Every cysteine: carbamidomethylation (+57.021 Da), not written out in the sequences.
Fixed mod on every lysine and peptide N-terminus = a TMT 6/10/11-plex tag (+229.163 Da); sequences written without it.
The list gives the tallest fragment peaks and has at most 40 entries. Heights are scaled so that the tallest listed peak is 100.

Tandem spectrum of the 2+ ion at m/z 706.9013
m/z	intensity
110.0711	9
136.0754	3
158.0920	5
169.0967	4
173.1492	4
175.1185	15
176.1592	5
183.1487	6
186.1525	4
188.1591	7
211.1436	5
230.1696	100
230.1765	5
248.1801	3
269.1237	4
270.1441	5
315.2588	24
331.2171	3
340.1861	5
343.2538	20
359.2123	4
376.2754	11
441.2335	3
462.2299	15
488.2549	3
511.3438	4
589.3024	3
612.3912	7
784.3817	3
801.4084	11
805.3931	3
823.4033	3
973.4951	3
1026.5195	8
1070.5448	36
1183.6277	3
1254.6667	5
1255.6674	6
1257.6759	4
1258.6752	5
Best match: LPATPLETGER
Reliability: 0.99
Modified residues: only the fixed ones; Chemical formula: C59[13C]4H106N15[15N]O20; Calculated monoisotopic mass: 1411.7874 Da; Precursor mass error: +0.5 ppm; Bonds covered: 6 of 10; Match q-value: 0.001; Order not shown by the fragments: P5-E7, T8-E10
Interpreted peaks: 158.0920 y1-NH3+, 175.1185 y1+, 230.1696 intact tag, 270.1441 int(PAT), 315.2588 a1+, 340.1861 int(PLE), 343.2538 b1+, 441.2335 int(TPLE), 462.2299 y4+, 511.3438 b3+, 612.3912 b4+, 784.3817 y7-NH3+, 801.4084 y7+, 973.4951 y9+, 1070.5448 y10+

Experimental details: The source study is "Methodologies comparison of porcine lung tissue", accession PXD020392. The sample originates from Sus scrofa domesticus. Experimental condition: material: lung tissue; tmt mix: control and hydrogen sulfide inhalation lung samples; fraction: fraction 4. Digestion: trypsin. For these measurements the instrument was Orbitrap Fusion Lumos and fragmentation was done by HCD.